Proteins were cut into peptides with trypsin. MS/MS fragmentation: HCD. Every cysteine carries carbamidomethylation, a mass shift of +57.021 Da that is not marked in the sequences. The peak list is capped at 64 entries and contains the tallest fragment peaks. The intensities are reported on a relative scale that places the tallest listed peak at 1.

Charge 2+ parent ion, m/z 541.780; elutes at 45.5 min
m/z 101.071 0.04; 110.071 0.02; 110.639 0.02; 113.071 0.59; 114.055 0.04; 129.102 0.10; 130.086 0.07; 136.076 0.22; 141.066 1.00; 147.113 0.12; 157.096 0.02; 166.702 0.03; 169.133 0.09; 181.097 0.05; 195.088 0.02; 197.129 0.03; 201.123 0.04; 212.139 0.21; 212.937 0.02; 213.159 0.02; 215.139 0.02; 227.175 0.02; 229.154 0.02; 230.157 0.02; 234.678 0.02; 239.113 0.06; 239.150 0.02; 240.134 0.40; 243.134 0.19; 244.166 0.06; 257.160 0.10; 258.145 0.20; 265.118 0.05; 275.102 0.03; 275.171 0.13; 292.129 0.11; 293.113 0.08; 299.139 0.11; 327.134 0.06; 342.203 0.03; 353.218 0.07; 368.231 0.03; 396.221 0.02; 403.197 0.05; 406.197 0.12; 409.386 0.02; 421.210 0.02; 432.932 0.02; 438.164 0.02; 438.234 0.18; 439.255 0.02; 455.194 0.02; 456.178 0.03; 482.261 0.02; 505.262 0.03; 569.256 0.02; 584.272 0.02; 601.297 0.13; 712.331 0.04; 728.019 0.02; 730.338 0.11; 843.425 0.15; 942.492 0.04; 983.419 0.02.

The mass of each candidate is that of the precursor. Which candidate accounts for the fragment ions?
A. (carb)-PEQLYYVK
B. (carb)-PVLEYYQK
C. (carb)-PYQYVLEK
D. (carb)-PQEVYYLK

(carb)-PVLEYYQK (B). The b and y ion matches total 3 for A, 11 for B, 3 for C and 3 for D.

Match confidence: confident
Assigned peaks: b1 (141.066) | a1 (113.071) | b2 (240.134) | immonium Y (136.076) | a2 (212.139) | y2-NH3 (258.145) | LE internal (243.134) | y3 (438.234) | y6 (843.425) | y4 (601.297) | y2 (275.171) | LEY internal (406.197) | y1 (147.113) | y5 (730.338) | YY-CO internal (299.139) | YQ internal (292.129) | y1-H2O (129.102) | y2-H2O (257.160) | EY internal (293.113) | y1-NH3 (130.086) | b3 (353.218) | YY internal (327.134) | EY-CO internal (265.118) | y7 (942.492) | immonium Q (101.071) | y5-H2O (712.331) | EYY internal (456.178) | VLE internal (342.203) | EY-H2O internal (275.102) | VLEY internal (505.262) | VL internal (213.159) | LE-CO internal (215.139) | b4 (482.261) | y3-NH3 (421.210) | y4-NH3 (584.272) | YYQ internal (455.194) | LEYY internal (569.256) | EYY-H2O internal (438.164)